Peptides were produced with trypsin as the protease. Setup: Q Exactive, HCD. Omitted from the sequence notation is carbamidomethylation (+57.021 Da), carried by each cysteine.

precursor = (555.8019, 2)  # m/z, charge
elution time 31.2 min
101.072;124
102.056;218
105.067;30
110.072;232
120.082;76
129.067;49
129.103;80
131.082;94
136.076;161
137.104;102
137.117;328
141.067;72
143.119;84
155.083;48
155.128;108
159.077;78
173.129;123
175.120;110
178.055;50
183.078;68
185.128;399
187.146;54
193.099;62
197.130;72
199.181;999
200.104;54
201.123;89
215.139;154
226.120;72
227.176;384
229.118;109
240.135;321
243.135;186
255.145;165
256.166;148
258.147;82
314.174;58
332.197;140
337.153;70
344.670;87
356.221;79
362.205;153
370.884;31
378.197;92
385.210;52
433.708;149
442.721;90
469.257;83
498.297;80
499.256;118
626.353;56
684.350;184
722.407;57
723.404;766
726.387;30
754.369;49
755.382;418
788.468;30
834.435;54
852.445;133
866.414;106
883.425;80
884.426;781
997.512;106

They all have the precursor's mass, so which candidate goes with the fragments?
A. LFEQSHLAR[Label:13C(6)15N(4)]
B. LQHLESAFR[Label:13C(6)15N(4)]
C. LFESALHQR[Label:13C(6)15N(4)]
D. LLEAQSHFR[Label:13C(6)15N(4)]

Final answer: D, LLEAQSHFR[Label:13C(6)15N(4)]. In terms of matched b and y ions, the counts are 4 for A, 4 for B, 3 for C and 12 for D.

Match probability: 0.99
What each peak is: 199.18 a2 | 884.43 y7 | 755.38 y6 | 185.13 y1 | 227.18 b2 | 110.07 immonium H | 102.06 immonium E | 243.14 int. LE | 684.35 y5 | 215.14 int. LE-CO | 433.71 y7-H2O²⁺ | 332.20 y2 | 101.07 immonium Q | 499.26 y8²⁺ | 866.41 y7-H2O | 997.51 y8 | 378.20 y6²⁺ | 442.72 y7²⁺ | 469.26 y3 | 356.22 b3 | 120.08 immonium F | 314.17 int. LEA | 200.10 int. AQ